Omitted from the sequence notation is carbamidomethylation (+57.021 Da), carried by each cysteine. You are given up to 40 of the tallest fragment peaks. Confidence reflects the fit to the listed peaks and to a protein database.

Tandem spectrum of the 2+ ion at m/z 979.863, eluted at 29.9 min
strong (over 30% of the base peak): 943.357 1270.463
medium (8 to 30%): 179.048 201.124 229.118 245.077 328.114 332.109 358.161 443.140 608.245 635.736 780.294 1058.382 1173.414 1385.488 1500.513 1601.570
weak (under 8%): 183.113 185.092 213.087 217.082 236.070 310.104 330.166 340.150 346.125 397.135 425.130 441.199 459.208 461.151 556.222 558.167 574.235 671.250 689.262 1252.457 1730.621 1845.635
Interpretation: LDETDDPDDYGDRESGC
Confidence in the match: 99%
Modified residues: only the fixed ones | Monoisotopic mass: 1957.7120 Da | Backbone bonds with an ion: 13 of 16 | Protein: Calpain-1 catalytic subunit (CAPN1, P07384) | Location: 401-417 | Residues the ladder does not order: G11-D12, R13-S15
Peak assignments:
* 179.048 = y1
* 185.092 = int(DP-CO)
* 201.124 = a2
* 213.087 = int(DP)
* 217.082 = int(TD)
* 229.118 = b2
* 236.070 = y2
* 245.077 = int(DE)
* 328.114 = int(DDP)
* 330.166 = a3
* 332.109 = int(TDD)
* 340.150 = b3-H2O
* 346.125 = int(DET)
* 358.161 = b3
* 441.199 = b4-H2O
* 443.140 = int(DDPD)
* 459.208 = b4
* 461.151 = int(DETD)
* 556.222 = b5-H2O
* 574.235 = b5
* 608.245 = y5
* 635.736 = y11 2+
* 671.250 = b6-H2O
* 689.262 = b6
* 780.294 = y7
* 943.357 = y8
* 1058.382 = y9
* 1173.414 = y10
* 1252.457 = y11-H2O
* 1270.463 = y11
* 1385.488 = y12
* 1500.513 = y13
* 1601.570 = y14
* 1730.621 = y15
* 1845.635 = y16

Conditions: Taxonomy: Homo sapiens. A draft map of the human proteome built by deep proteomic profiling of 30 histologically normal human samples: 17 adult tissues, 7 fetal tissues and 6 purified primary blood cell types. Each sample was fractionated at protein level (SDS-PAGE gel) or peptide level (basic reversed-phase), and each fraction was analysed by high-resolution LC-MS/MS on two Orbitrap instruments. Experimental condition: clinical group: histologically normal; time: adult; material: CD4+ T cells; extract: basic reversed-phase peptide fractionation; method: basic reversed-phase fractionation, LTQ Orbitrap Elite; fraction: 13. Peptide fragmentation: HCD.